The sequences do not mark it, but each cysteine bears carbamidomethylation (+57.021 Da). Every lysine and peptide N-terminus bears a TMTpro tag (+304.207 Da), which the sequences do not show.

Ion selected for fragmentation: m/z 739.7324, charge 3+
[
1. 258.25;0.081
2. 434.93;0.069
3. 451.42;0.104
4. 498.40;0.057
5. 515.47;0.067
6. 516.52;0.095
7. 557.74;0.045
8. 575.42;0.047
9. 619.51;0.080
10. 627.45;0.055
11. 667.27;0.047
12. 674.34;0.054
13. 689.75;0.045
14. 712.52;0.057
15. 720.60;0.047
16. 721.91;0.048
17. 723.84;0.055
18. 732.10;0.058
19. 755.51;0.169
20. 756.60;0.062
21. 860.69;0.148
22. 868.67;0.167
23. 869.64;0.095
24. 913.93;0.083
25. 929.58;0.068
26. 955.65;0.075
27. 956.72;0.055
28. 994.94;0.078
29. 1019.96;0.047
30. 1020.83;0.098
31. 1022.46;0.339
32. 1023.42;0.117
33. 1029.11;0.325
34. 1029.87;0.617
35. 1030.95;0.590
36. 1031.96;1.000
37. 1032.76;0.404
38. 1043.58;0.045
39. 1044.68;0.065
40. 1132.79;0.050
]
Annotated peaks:
ion	m/z
b6+	1031.96
b15++	1022.46
b4+	755.51
b5+	868.67
b6++	516.52
b5+ isotope	869.64
y15++	913.93
y4++	258.25
y8-NH3+	955.65
y4+	515.47
b4+ isotope	756.60
y12++	732.10
y4-NH3+	498.40
y8-NH3+ isotope	956.72
y5-NH3+	627.45
b7+	1132.79
Plausible peptides:
1. SFSELYTLSLQEPSRR - 90%
Formula: C92[13C]7H158N24[15N]2O31 | Calculated monoisotopic mass: 2216.1762 Da | Error: -0.4 ppm | Intensity explained: 43% | Bonds covered: 7 of 15 | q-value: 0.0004 | From protein: Signal-induced proliferation-associated protein 1 (SIPA1, Q96FS4) | Location: 770-785 | Species: Homo sapiens | Neutral mass: 2216.175 Da | Order not fixed by the main ion series: F2-E4, L8-E12, P13-R15

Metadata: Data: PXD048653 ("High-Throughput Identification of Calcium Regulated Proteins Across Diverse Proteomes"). Sample origin: Homo sapiens. Sample conditions: strain: HEK293T; material: cell lysate, soluble fraction after heating; treatment: thermal gradient 42-62 °C (PISA). The sample was digested using trypsin. Fragmentation was carried out by CID, with Orbitrap Eclipse as the instrument. The fragment scans are low resolution (about ±0.5 m/z).